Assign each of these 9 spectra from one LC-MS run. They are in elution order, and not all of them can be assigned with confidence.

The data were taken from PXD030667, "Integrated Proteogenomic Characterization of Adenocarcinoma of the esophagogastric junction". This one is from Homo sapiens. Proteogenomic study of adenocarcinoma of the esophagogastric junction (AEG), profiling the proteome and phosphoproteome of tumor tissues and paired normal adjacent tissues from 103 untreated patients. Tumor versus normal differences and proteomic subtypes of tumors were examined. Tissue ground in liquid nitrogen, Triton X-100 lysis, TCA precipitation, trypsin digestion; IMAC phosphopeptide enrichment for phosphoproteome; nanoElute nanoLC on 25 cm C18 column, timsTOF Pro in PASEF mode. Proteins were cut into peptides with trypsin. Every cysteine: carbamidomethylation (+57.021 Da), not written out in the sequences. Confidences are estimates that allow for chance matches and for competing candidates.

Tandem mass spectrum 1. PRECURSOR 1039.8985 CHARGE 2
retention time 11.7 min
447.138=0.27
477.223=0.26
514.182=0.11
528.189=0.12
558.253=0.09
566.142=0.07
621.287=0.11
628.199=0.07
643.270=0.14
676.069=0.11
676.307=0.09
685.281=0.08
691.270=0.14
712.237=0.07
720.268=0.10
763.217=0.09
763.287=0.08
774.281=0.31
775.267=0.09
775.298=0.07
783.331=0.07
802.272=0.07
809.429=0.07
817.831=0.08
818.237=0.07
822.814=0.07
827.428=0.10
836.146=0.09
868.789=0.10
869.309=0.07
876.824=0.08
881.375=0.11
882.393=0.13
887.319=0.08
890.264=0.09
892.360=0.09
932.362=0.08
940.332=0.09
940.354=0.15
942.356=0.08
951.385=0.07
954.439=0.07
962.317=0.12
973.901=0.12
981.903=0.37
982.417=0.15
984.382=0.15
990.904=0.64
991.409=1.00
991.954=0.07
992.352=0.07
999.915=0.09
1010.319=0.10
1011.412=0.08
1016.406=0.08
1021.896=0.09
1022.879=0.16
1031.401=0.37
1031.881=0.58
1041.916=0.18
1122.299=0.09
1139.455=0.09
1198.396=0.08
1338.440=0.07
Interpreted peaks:
477.223	y4
881.375	y8
1139.455	y10 +EE
775.267	y13(2+) +S[Phospho]NE
940.332	b8
887.319	b16(2+)
763.287	y7-17
990.904	prec-98(2+)
991.409	prec-98(2+)+i
Candidate peptides: {"KAENSS[Phospho]NEEETSSEGNMR": "tentative, 50%", "KAENS[Phospho]SNEEETSSEGNMR": "tentative, 40%"}
The peaks do not settle the modification site.

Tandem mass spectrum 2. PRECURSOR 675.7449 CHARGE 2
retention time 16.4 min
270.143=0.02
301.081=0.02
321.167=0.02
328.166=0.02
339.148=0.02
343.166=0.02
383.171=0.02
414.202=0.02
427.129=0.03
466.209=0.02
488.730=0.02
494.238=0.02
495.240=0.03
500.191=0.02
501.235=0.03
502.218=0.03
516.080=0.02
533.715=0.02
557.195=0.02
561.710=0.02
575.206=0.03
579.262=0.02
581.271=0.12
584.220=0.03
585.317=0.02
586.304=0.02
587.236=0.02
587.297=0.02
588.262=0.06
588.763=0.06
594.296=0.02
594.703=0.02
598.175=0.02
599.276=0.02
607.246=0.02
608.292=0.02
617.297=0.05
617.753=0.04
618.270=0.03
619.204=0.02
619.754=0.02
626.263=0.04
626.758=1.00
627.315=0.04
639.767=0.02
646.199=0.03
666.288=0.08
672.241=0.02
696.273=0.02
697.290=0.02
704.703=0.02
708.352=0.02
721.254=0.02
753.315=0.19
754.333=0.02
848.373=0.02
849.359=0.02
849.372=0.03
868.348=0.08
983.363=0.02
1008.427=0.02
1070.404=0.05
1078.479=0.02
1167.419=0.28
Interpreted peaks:
494.238	y4
581.271	y5 +S
753.315	y7 +GD
868.348	y8 +D
983.363	y9 +D
1070.404	y10 +S
619.204	y11(2+) +S[Phospho]
598.175	b5
270.143	b3-98
672.241	b7-98
626.758	prec-98(2+)
Candidate peptides: {"LS[Phospho]SDDGDSSTMR": "fairly confident, 95%"}

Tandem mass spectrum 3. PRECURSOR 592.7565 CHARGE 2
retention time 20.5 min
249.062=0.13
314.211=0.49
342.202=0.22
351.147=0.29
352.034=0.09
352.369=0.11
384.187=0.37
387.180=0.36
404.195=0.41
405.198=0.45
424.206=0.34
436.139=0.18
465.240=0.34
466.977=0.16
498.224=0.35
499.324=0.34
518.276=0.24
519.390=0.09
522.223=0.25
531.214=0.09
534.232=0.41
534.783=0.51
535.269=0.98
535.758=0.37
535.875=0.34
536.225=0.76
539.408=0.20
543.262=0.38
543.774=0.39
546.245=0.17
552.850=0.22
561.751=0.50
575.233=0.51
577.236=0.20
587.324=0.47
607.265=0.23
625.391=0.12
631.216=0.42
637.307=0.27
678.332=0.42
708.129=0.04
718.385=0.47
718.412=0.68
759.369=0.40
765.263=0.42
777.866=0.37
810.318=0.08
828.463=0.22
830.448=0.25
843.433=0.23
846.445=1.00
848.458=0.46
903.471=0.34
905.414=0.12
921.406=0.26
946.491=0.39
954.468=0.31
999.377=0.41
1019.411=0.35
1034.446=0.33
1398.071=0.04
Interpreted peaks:
405.198	y3 +EEK
518.276	y4 +I
718.385	y6 +TV
846.445	y7 +Q
903.471	y8 +G
387.180	y3-18
543.774	prec-98(2+)
Candidate peptides: {"S[Phospho]NGQTVIEEK": "confident, 99%"}

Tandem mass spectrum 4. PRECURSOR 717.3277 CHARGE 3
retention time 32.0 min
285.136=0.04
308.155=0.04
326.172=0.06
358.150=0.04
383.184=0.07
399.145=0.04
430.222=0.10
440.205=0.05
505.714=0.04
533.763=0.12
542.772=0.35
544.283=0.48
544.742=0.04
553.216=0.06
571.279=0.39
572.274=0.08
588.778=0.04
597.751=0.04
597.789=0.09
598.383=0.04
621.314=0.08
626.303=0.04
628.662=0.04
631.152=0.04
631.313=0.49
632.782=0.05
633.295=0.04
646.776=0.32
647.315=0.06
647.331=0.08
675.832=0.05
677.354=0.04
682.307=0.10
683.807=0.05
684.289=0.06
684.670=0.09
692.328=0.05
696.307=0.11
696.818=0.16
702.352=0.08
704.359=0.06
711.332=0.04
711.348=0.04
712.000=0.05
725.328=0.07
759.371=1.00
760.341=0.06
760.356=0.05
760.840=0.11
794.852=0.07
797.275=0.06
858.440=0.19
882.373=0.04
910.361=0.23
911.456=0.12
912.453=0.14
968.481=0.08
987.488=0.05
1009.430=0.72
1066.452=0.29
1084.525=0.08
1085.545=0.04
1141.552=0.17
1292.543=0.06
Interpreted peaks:
544.283	y5
631.313	y6 +S
702.352	y7 +A
759.371	y8 +G
858.440	y9 +V
987.488	y10 +E
1084.525	y11 +P
542.772	y11(2+)
1141.552	y12 +G
571.279	y12(2+)
677.354	y14(2+) +LV
553.216	b5
797.275	b7 +ED
399.145	b7(2+)
910.361	b8 +L
1009.430	b9 +V
1066.452	b10 +G
1292.543	b12 +PE
646.776	b12(2+)
696.307	b13(2+) +V
760.341	b15(2+) +GA
533.763	y11-18(2+)
911.456	b9-98
968.481	b10-98
597.789	b12-98(2+)
647.331	b13-98(2+)
675.832	b14-98(2+)
711.348	b15-98(2+)
794.852	b16-18(2+)
882.373	a8
684.670	prec-98(3+)
711.332	prec-18(3+)
326.172	int PEV
Candidate peptides: {"SAAS[Phospho]REDLVGPEVGASPQSGR": "tentative, 50%", "S[Phospho]AASREDLVGPEVGASPQSGR": "tentative, 50%"}
The peaks do not settle the modification site.

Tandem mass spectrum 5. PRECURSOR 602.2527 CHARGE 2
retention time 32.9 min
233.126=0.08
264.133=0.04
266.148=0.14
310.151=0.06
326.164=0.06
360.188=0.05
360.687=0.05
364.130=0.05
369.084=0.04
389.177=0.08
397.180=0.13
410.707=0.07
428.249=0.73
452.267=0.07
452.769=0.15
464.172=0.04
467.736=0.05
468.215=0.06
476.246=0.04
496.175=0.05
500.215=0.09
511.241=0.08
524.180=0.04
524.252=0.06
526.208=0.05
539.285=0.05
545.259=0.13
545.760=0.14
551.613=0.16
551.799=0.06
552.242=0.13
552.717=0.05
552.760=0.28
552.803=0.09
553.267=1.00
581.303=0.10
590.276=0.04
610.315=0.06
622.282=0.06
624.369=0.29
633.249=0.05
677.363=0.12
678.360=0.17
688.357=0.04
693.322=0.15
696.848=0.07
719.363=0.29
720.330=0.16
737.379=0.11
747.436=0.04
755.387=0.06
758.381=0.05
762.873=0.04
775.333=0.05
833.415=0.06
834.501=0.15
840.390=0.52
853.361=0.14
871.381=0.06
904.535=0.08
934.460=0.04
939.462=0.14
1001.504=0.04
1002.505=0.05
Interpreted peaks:
622.282	y5
693.322	y6 +A
840.390	y7 +F
939.462	y8 +V
364.130	b3 +S[Phospho]PV
266.148	b3-98
553.267	prec-98(2+)
Candidate peptides: {"S[Phospho]PVFACSVEK": "fairly confident, 90%"}

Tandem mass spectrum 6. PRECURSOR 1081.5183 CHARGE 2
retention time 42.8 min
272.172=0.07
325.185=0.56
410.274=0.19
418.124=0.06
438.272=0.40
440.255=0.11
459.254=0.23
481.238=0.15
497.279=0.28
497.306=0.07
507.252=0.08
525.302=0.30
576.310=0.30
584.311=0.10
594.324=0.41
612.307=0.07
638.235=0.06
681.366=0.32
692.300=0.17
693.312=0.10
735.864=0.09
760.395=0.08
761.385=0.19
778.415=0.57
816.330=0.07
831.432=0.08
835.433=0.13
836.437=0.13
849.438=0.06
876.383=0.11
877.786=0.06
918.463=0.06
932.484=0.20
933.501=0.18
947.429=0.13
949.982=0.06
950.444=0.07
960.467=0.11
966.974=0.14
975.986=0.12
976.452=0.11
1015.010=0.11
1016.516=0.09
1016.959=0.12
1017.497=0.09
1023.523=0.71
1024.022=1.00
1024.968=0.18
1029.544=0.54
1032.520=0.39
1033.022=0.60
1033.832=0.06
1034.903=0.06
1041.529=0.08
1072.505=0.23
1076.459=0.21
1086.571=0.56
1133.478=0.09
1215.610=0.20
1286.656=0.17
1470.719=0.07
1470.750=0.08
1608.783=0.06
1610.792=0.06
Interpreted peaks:
272.172	y2 +PR
440.255	y4 +PA
497.279	y5 +G
584.311	y6 +S
681.366	y7 +P
778.415	y8 +P
835.433	y9 +G
932.484	y10 +P
1029.544	y11 +P
1086.571	y12 +G
1215.610	y13 +E
1286.656	y14 +A
1470.719	y16 +PS
735.864	y16(2+)
976.452	y20(2+)
1024.968	y21(2+) +P
325.185	b3 +LPN
438.272	b4 +L
525.302	b5 +S
692.300	b6 +S[Phospho]
876.383	b8 +PS
947.429	b9 +A
1076.459	b10 +E
1133.478	b11 +G
760.395	y8-18
761.385	y8-17
975.986	y21-98(2+)
594.324	b6-98
849.438	b9-98
410.274	a4
497.306	a5
1032.520	prec-98(2+)
1072.505	prec-18(2+)
507.252	int PPSGPA
836.437	y9+i
1033.022	prec-98(2+)+i
Candidate peptides: {"LPNLSS[Phospho]PSAEGPPGPPSGPAPR": "fairly confident, 95%"}

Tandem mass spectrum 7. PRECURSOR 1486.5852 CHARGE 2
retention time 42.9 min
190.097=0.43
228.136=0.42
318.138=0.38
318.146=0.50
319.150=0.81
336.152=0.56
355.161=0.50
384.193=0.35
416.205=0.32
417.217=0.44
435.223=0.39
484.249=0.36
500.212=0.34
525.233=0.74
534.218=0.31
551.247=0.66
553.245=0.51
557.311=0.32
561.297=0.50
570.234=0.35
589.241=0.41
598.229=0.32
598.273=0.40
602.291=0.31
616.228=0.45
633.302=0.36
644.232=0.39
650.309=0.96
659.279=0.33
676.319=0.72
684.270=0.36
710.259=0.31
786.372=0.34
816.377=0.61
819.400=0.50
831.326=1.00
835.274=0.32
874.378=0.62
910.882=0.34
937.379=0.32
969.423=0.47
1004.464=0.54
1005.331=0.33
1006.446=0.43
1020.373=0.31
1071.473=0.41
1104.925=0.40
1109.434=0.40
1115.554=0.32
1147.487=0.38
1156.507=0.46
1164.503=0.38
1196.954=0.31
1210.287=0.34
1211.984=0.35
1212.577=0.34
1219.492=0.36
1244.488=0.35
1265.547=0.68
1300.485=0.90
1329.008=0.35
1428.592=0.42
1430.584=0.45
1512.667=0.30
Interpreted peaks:
561.297	y5
676.319	y6 +D
1020.373	y18(2+)
336.152	b3 +STF
435.223	b4 +V
650.309	b6 +QS
1004.464	b10
1164.503	b11 +C
1265.547	b12 +T
874.378	y8-98
1300.485	y12-98
318.146	b3-18
417.217	b4-18
1147.487	b11-17
355.161	int PADA
Candidate peptides: {"STFVQSPADACTPPDTS[Phospho]SAS[Phospho]EDEGSLR": "tentative, 40%", "STFVQSPADACTPPDTSS[Phospho]AS[Phospho]EDEGSLR": "doubtful, 20%", "STFVQSPADACTPPDT[Phospho]SSAS[Phospho]EDEGSLR": "doubtful, 10%", "STFVQSPADACTPPDTS[Phospho]S[Phospho]ASEDEGSLR": "doubtful, 10%"}
The peaks do not settle the modification site.

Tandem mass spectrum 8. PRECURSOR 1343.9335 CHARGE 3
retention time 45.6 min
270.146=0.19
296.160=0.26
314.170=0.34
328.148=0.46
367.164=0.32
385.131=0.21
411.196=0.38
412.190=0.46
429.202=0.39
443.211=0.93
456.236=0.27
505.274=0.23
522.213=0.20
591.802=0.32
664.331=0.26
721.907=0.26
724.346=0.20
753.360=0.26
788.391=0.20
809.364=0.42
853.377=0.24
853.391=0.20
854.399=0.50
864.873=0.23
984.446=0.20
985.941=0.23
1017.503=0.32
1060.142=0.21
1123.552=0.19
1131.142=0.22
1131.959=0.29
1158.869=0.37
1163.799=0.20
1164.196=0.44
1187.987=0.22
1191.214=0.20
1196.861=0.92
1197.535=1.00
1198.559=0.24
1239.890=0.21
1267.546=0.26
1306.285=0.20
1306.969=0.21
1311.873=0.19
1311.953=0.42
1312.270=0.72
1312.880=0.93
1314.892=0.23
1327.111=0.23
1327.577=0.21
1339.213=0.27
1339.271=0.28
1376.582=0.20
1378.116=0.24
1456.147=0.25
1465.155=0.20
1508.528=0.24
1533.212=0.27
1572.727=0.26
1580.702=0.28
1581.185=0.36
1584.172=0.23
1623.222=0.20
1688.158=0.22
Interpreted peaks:
664.331	y11(2+)
314.170	b3 +[Acetyl]-ATV
443.211	b4 +E
591.802	y10-17(2+)
1327.111	y23-17(2+)
296.160	b3-18
853.391	b8-98
Candidate peptides: {"[Acetyl]-ATVEPETT[Phospho]PTPNPPTTEEEKTESNQEVANPEHYIK": "doubtful, 15%", "[Acetyl]-ATVEPETTPTPNPPTTEEEKTESNQEVANPEHY[Phospho]IK": "doubtful, 15%", "[Acetyl]-ATVEPETTPTPNPPTTEEEKTES[Phospho]NQEVANPEHYIK": "doubtful, 10%", "[Acetyl]-ATVEPETTPT[Phospho]PNPPTTEEEKTESNQEVANPEHYIK": "doubtful, 10%"}
The peaks do not settle the modification site.

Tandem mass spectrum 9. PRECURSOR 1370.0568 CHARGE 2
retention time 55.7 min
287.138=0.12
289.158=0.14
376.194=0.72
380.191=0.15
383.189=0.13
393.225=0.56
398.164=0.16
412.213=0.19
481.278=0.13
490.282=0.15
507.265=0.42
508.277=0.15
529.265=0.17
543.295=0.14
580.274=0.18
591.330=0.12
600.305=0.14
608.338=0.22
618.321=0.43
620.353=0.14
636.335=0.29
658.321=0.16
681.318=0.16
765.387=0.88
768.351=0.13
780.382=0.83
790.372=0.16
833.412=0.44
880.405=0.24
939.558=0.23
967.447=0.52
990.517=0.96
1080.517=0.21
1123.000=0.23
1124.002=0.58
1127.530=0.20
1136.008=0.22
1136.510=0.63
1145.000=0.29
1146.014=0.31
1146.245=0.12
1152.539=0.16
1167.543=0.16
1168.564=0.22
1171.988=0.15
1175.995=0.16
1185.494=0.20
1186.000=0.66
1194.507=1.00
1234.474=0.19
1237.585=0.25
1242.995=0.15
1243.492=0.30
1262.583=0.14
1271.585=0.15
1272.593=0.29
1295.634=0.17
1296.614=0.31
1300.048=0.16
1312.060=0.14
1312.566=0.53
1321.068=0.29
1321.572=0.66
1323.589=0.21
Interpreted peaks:
393.225	y3 +AFR
507.265	y4 +N
620.353	y5 +L
780.382	y6 +C
990.517	y8 +PI
1237.585	y10 +SC
529.265	b6
790.372	b8 +FN
376.194	y3-17
658.321	b7-18
1321.068	prec-98(2+)
287.138	int AAGS
1321.572	prec-98(2+)+i
Candidate peptides: {"LEAAGSFNS[Phospho]DDDAESCPICLNAFR": "tentative, 55%", "LEAAGSFNSDDDAES[Phospho]CPICLNAFR": "doubtful, 30%"}
The peaks do not settle the modification site.